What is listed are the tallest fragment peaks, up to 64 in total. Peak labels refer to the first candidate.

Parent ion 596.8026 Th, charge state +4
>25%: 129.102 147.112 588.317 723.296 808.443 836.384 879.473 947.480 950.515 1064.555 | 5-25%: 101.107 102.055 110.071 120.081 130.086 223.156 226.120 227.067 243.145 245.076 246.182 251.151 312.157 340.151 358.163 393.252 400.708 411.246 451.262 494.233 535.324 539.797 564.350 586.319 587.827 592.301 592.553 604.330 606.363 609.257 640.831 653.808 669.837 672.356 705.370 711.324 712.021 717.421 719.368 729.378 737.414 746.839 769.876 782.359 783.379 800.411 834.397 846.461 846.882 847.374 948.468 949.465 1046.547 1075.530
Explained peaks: 147.112 y1 +K, 604.330 y5, 717.421 y6 +I, 846.461 y7 +E, 653.808 y11^2, 711.324 y12^2 +D, 746.839 y13^2 +A, 782.359 y14^2 +A, 846.882 y15^2 +E, 712.021 y19^3, 251.151 b2 +HL, 451.262 b4 +SI, 564.350 b5 +I, 411.246 b7^2 +KE, 539.797 b10^2 +AAD, 640.831 b12^2 +SD, 769.876 b14^2 +EE, 834.397 b15^2 +E, 129.102 y1-18, 130.086 y1-17, 586.319 y5-18, 223.156 a2, 592.301 p-18^4, 592.553 p-17^4, 101.107 imm K, 102.055 imm E, 110.071 imm H
Plausible peptides:
- HLSIIKEAADSDEEEIEKAEK - near certain, 99%
PTMs: none
Elemental formula: C101H166N26O40
Mass error: +2.4 ppm
Organism: Cellulophaga lytica
Order not fixed by the main ion series: H1-L2, S3-I4, S11-D12, E17-E20
Looks chimeric with: KNAAAMAAAFVK [z=2] - 243.145 b2, 246.182 y2, 393.252 y3, 535.324 y5, 606.363 y6, 729.378 b8, 800.411 b9, 808.443 y8, 947.480 b10, 950.515 y10, 1046.547 b11, 1064.555 y11

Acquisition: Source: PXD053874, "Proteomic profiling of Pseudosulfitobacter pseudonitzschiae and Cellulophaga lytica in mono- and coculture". Organisms in this study: Cellulophaga lytica and Pseudosulfitobacter pseudonitzschiae. Sample conditions: material: cells from agar colonies; medium: RMAR agar (1.2% agar). Proteolysis was carried out with trypsin. Fragmentation by HCD; spectra measured on Orbitrap Exploris 480.